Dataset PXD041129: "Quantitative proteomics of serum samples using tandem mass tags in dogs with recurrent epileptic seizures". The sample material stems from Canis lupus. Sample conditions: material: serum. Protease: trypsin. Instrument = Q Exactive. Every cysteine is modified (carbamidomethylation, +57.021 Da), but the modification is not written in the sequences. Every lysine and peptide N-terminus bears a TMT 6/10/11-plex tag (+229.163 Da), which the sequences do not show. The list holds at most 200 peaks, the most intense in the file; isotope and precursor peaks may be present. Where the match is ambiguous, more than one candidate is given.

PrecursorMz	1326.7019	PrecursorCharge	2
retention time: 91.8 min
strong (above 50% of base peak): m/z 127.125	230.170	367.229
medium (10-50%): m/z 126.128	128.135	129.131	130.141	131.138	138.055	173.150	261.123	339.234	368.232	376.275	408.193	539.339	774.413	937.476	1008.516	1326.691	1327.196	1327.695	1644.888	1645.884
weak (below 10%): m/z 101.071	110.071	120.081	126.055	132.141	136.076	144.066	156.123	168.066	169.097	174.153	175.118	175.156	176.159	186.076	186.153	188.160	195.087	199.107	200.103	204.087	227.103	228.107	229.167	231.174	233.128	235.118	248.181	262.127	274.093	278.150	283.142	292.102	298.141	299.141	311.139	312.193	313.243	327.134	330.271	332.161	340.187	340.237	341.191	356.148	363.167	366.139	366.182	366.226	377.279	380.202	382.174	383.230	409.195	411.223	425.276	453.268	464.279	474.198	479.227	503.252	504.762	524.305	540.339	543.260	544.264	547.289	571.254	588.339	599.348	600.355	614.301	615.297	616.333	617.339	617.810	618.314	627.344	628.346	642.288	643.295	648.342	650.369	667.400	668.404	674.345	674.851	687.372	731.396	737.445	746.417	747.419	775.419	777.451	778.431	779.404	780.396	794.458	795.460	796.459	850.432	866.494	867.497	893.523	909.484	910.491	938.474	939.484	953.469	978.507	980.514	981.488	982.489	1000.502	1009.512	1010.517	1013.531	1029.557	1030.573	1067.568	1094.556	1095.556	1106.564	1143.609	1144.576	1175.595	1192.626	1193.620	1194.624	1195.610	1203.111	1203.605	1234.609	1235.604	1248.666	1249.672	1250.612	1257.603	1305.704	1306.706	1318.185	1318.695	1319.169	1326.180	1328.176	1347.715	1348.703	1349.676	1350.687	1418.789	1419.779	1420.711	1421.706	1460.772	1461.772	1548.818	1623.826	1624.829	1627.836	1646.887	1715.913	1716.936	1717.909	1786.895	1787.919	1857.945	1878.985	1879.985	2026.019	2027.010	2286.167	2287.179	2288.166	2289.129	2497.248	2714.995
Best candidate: HPYFYAPELLYYAQQYK - 99%
Modifications: only the fixed ones | Molecular formula: C125[13C]8H184N24[15N]2O31 | Calculated monoisotopic mass: 2651.3830 Da | Error: +2.4 ppm | Intensity explained: 84% | Cleavages seen: 15 of 16 | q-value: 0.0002 | Species: Canis lupus
Assigned peaks:
376.275 → y1 +K
539.339 → y2 +Y
667.400 → y3 +Q
795.460 → y4 +Q
866.494 → y5 +A
1029.557 → y6 +Y
1192.626 → y7 +Y
1305.704 → y8 +L
1418.789 → y9 +L
1644.888 → y11 +PE
1715.913 → y12 +A
1878.985 → y13 +Y
1013.531 → y14²⁺ +F
2286.167 → y16 +PY
367.229 → b1 +H
464.279 → b2 +P
627.344 → b3 +Y
774.413 → b4 +F
937.476 → b5 +Y
1008.516 → b6 +A
1234.609 → b8 +PE
617.810 → b8²⁺
674.345 → b9²⁺ +L
1460.772 → b10 +L
1623.826 → b11 +Y
1786.895 → b12 +Y
1857.945 → b13 +A
650.369 → y3-NH3
777.451 → y4-H2O
778.431 → y4-NH3
1175.595 → y7-NH3
339.234 → a1
599.348 → a3
746.417 → a4
909.484 → a5
980.514 → a6
1318.185 → precursor-NH3²⁺
1326.691 → precursor²⁺
169.097 → int(AP)
199.107 → int(PE-CO)
200.103 → int(AQ)
227.103 → int(PE)
233.128 → int(PY-CO)
261.123 → int(PY)
283.142 → int(YF-CO)
298.141 → int(APE)
299.141 → int(YY-CO)
311.139 → int(YF)
327.134 → int(YY)
332.161 → int(YAP)
340.187 → int(PEL)
363.167 → int(YAQ)
382.174 → int(FYA)
408.193 → int(PYF)
411.223 → int(APEL)
453.268 → int(PELL)
479.227 → int(FYAP)
571.254 → int(PYFY)
616.333 → int(PELLY)
642.288 → int(PYFYA)
101.071 → imm. Q
110.071 → imm. H
120.081 → imm. F
136.076 → imm. Y
230.170 → whole tag
126.128 → tag reporter
127.125 → tag reporter
128.135 → tag reporter
129.131 → tag reporter
130.141 → tag reporter
131.138 → tag reporter
132.141 → tag reporter+i
228.107 → int(PE)+i
231.174 → whole tag+i
262.127 → int(PY)+i
340.237 → a1+i
341.191 → int(PEL)+i
368.232 → b1+i
377.279 → y1+i
409.195 → int(PYF)+i
540.339 → y2+i
600.355 → a3+i
617.339 → int(PELLY)+i
618.314 → b8²⁺+i
628.346 → b3+i
643.295 → int(PYFYA)+i
668.404 → y3+i
674.851 → b9²⁺+i
747.419 → a4+i
775.419 → b4+i
796.459 → y4+i
867.497 → y5+i
910.491 → a5+i
938.474 → b5+i
939.484 → b5+2i
1009.512 → b6+i
1010.517 → b6+2i
1193.620 → y7+i
1194.624 → y7+2i
1235.604 → b8+i
1306.706 → y8+i
1318.695 → precursor-NH3²⁺+i
1327.196 → precursor²⁺+i
1327.695 → precursor²⁺+2i
1461.772 → b10+i
1624.829 → b11+i
1645.884 → y11+i
1646.887 → y11+2i
1879.985 → y13+i
2287.179 → y16+i
2288.166 → y16+2i